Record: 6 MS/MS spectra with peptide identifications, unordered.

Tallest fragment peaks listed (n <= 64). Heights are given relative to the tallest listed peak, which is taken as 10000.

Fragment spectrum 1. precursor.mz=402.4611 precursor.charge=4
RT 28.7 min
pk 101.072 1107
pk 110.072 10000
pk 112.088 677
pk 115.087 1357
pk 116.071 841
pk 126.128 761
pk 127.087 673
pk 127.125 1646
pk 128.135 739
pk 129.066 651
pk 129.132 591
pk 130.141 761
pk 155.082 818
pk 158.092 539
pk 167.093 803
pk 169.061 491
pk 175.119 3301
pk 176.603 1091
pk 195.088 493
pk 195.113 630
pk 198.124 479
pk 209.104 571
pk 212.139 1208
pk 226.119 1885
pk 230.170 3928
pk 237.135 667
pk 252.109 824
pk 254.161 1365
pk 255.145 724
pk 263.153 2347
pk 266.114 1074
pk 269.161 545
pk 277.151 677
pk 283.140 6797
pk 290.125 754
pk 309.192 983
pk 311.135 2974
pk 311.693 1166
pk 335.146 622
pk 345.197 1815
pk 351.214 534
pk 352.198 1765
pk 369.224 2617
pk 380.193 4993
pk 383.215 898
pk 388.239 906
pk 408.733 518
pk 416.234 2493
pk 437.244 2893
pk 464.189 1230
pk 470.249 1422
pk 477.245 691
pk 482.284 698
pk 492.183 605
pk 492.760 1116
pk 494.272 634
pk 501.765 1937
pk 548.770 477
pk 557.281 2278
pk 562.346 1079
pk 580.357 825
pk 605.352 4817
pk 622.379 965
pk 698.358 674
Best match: PQGPPQQ(+0.98)GGHPRPPR
Posterior probability: 0.95
Precursor error: +1.8 ppm
Assigned peaks:
* 101.07 = imm(Q)
* 110.07 = imm(H)
* 112.09 = imm(R-NH3)
* 127.09 = internal GP-CO
* 155.08 = internal GP
* 158.09 = y1-NH3+
* 167.09 = internal GH-CO
* 175.12 = y1+
* 176.60 = y3-NH3++
* 195.09 = internal GH
* 195.11 = internal PP
* 198.12 = a2+
* 226.12 = b2+
* 252.11 = internal GGH
* 254.16 = y2-H2O+
* 255.15 = a3+
* 266.11 = b3-NH3+
* 283.14 = b3+
* 311.69 = y5++
* 351.21 = y3-H2O+
* 352.20 = y3-NH3+
* 369.22 = y3+
* 380.19 = b4+
* 408.73 = y7++
* 437.24 = y8++
* 477.25 = b5+
* 501.77 = y9++
* 557.28 = y10-NH3++
* 605.35 = y5-NH3+
* 622.38 = y5+

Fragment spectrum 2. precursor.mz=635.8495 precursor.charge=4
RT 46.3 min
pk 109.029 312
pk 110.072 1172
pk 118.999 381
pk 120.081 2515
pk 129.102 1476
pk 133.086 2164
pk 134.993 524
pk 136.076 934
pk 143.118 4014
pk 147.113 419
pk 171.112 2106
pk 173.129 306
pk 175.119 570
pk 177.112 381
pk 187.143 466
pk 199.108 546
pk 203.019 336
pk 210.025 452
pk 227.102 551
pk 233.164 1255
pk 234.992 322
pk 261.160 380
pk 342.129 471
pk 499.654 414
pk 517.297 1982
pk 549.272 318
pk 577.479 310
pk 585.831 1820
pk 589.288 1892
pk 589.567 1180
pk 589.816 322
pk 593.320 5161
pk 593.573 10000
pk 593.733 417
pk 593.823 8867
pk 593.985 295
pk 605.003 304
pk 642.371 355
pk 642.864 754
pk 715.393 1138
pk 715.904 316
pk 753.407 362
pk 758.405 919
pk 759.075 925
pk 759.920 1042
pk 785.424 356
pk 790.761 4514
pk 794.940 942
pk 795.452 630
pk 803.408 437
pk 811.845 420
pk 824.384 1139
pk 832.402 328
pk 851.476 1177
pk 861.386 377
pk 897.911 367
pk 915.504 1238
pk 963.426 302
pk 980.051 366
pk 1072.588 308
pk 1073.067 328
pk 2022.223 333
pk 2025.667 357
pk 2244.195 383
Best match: AVPEDAKQLASFLHGNASLLFRR
Posterior probability: 0.99
Precursor error: +1.2 ppm
Assigned peaks:
* 110.07 = imm(H)
* 120.08 = imm(F)
* 143.12 = a2+
* 171.11 = b2+
* 175.12 = y1+
* 342.13 = internal PED
* 517.30 = y9++
* 585.83 = y10++
* 593.32 = y21++++
* 593.57 = y21++++ isotope
* 593.82 = y21++++ 2nd isotope
* 642.37 = y11++
* 715.39 = y19+++
* 715.90 = y12++
* 758.41 = y20+++
* 790.76 = y21+++
* 794.94 = y14++
* 851.48 = y15++
* 915.50 = y16++
* 1072.59 = y19++

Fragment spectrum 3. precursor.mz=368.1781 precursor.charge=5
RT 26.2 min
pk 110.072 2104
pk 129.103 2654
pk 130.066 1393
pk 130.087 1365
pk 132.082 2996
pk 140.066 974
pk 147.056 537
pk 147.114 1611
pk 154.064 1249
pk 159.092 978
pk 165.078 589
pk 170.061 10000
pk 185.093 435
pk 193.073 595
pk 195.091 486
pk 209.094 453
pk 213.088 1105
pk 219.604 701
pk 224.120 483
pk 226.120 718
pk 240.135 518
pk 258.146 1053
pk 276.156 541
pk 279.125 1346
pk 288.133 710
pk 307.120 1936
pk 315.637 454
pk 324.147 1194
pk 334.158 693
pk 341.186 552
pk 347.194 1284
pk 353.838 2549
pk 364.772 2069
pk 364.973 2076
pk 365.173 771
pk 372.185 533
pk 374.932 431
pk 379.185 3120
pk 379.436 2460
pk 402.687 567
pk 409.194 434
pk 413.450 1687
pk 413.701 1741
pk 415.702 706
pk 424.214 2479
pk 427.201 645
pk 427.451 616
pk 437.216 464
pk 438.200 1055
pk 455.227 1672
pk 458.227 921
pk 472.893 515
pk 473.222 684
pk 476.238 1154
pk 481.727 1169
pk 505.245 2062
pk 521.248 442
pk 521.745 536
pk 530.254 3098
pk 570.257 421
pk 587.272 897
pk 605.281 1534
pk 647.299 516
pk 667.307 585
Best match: WHPDKNPDNKEEAEK
Posterior probability: 0.99
Precursor error: +5.6 ppm
Assigned peaks:
* 110.07 = imm(H)
* 129.10 = y1-H2O+
* 130.09 = y1-NH3+
* 147.11 = y1+
* 159.09 = imm(W)
* 258.15 = y2-H2O+
* 276.16 = y2+
* 324.15 = b2+
* 341.19 = internal PDK
* 347.19 = y3+
* 353.84 = y9+++
* 364.77 = prec-NH3^5
* 364.97 = prec-NH3^5 isotope
* 365.17 = prec-NH3^5 2nd isotope
* 415.70 = y7-NH3++
* 424.21 = y7++
* 455.23 = internal PDKN
* 458.23 = y4-H2O+
* 472.89 = y12+++
* 476.24 = y4+
* 481.73 = y8++
* 505.25 = y13+++
* 521.75 = y9-NH3++
* 530.25 = y9++
* 587.27 = y10++
* 605.28 = y5+
* 647.30 = b5-NH3+
* 667.31 = internal PDKNPD

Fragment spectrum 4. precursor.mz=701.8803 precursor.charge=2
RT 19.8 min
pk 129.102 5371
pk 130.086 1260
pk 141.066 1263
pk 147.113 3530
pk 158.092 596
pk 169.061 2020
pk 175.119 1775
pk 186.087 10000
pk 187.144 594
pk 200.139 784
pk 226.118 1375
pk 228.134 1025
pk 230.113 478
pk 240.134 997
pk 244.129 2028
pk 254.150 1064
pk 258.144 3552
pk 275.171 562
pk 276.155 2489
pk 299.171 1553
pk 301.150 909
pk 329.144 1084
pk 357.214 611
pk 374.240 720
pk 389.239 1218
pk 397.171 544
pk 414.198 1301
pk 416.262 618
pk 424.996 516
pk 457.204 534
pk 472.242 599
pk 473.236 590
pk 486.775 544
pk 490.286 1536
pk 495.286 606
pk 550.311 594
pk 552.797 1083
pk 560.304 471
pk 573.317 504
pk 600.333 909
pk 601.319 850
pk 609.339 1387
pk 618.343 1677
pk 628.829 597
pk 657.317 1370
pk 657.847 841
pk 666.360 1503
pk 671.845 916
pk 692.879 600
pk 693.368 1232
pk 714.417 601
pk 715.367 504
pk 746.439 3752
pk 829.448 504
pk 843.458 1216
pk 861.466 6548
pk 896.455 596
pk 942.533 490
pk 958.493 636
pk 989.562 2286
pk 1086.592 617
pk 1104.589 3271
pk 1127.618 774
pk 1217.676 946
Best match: ANLDKN(+0.98)KQTLEK
Posterior probability: 0.99
Precursor error: -0.2 ppm
Assigned peaks:
* 129.10 = y1-H2O+
* 130.09 = y1-NH3+
* 147.11 = y1+
* 158.09 = a2+
* 169.06 = b2-NH3+
* 186.09 = b2+
* 200.14 = internal NL-CO
* 228.13 = internal NL
* 230.11 = internal QT
* 244.13 = internal DK
* 258.14 = y2-H2O+
* 276.16 = y2+
* 299.17 = b3+
* 357.21 = internal LDK
* 389.24 = y3+
* 397.17 = b4-NH3+
* 414.20 = b4+
* 472.24 = internal LDKN(+0.98)
* 473.24 = internal N(+0.98)KQT
* 486.78 = y8-NH3++
* 490.29 = y4+
* 495.29 = y8++
* 552.80 = y9++
* 600.33 = y5-H2O+
* 601.32 = y5-NH3+
* 609.34 = y10++
* 618.34 = y5+
* 628.83 = b11++
* 657.32 = b6+
* 657.85 = y11-NH3++
* 666.36 = y11++
* 692.88 = prec-H2O++
* 693.37 = prec-NH3++
* 746.44 = y6+
* 843.46 = y7-H2O+
* 861.47 = y7+
* 989.56 = y8+
* 1104.59 = y9+
* 1217.68 = y10+

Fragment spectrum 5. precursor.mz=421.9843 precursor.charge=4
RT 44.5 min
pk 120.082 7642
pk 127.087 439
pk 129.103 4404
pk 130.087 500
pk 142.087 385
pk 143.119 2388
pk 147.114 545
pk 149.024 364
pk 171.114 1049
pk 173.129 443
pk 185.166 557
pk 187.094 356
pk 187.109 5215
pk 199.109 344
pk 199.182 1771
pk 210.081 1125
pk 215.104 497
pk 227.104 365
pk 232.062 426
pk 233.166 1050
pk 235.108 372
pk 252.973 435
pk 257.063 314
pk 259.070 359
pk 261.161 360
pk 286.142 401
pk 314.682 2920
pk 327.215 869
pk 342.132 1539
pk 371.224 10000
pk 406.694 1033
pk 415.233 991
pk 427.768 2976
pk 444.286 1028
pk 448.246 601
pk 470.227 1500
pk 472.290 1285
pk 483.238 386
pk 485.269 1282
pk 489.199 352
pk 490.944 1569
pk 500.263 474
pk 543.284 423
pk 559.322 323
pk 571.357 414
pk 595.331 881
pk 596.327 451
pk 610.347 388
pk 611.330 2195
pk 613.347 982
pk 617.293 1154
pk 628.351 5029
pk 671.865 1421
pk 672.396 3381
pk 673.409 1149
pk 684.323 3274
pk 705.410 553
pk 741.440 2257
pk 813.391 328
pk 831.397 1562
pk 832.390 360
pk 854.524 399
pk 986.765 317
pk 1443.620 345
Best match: DVKPEN(+0.98)FLIGRPGNK
Posterior probability: 0.99
Precursor error: +8.1 ppm
Assigned peaks:
* 120.08 = imm(F)
* 129.10 = y1-H2O+
* 130.09 = y1-NH3+
* 143.12 = internal IG-CO
* 147.11 = y1+
* 171.11 = internal IG
* 187.11 = a2+
* 199.11 = internal PE-CO
* 215.10 = b2+
* 227.10 = internal PE
* 261.16 = y2+
* 314.68 = y6++
* 327.22 = internal IGR
* 342.13 = internal PEN(+0.98)
* 371.22 = y7++
* 415.23 = y4+
* 427.77 = y8++
* 448.25 = y12+++
* 470.23 = internal KPEN(+0.98)
* 489.20 = internal PEN(+0.98)F
* 490.94 = y13+++
* 611.33 = y6-NH3+
* 628.35 = y6+
* 671.87 = y12++
* 684.32 = b6+
* 741.44 = y7+
* 813.39 = b7-H2O+
* 831.40 = b7+
* 854.52 = y8+

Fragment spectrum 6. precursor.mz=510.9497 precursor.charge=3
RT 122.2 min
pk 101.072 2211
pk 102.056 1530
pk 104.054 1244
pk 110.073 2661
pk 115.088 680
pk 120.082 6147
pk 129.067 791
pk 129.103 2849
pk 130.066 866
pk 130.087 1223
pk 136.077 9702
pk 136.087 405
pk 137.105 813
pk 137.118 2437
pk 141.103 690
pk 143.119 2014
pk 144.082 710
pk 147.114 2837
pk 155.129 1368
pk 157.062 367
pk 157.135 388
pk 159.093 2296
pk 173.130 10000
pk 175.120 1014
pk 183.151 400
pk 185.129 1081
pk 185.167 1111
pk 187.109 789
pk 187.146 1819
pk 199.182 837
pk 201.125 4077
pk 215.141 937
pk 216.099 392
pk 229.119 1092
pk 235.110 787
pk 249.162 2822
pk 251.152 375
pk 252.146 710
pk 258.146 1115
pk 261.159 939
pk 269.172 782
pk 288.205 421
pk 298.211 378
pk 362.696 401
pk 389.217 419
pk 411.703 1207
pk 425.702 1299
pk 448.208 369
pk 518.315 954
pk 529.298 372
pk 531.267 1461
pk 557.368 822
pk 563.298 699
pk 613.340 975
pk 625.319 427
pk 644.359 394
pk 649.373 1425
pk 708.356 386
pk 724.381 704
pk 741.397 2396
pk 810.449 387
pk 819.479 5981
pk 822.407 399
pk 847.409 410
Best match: (+43.01)-AGPSRTVGLFLQGGK
Posterior probability: 0.90
Precursor error: -2.7 ppm
Assigned peaks:
* 101.07 = imm(Q)
* 120.08 = imm(F)
* 129.10 = y1-H2O+
* 130.09 = y1-NH3+
* 147.11 = y1+
* 187.11 = y2-NH3+
* 258.15 = internal TVG
* 261.16 = y3+
* 389.22 = y4+
* 649.37 = y6+
* 819.48 = y8+

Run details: Taxon: Homo sapiens. The peptides result from digestion with trypsin. The peptide ions were fragmented by HCD.